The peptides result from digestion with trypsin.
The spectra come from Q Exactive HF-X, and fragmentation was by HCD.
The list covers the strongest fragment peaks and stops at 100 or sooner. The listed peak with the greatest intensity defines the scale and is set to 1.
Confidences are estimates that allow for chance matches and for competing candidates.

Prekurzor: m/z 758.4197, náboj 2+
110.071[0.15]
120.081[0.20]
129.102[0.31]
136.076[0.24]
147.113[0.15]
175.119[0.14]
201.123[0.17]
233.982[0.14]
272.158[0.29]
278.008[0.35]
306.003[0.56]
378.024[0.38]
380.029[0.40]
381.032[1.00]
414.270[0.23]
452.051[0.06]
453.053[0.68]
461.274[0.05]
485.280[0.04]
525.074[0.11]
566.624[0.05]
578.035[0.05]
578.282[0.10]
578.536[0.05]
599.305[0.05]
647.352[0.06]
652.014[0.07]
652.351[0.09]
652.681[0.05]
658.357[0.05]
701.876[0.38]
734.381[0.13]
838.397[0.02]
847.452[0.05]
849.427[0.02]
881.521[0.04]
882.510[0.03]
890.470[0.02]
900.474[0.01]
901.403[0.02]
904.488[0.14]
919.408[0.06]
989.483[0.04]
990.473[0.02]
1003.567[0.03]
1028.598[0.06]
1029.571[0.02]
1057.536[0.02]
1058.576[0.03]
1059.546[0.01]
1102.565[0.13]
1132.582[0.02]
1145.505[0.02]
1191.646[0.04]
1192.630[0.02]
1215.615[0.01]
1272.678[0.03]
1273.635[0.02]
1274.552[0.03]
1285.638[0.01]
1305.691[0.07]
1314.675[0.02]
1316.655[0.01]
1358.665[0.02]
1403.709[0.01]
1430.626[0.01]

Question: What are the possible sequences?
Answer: LPNYFVRPDLGPK
Confidence: almost certain, 99%

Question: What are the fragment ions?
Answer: 147.113: y1 | 414.270: y4 | 881.521: y8 | 1028.598: y9 | 1191.646: y10 | 1305.691: y11 | 701.876: y12^2 | 734.381: b6 | 1102.565: b9 | 1272.678: b11 | 129.102: y1-H2O | 120.081: immonium F | 136.076: immonium Y

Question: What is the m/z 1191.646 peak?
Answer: It is y10 at m/z 1191.646: the last 10 residues (YFVRPDLGPK), charge 1+.

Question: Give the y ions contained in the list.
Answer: y1, y4, y8, y9, y10, y11 and y12.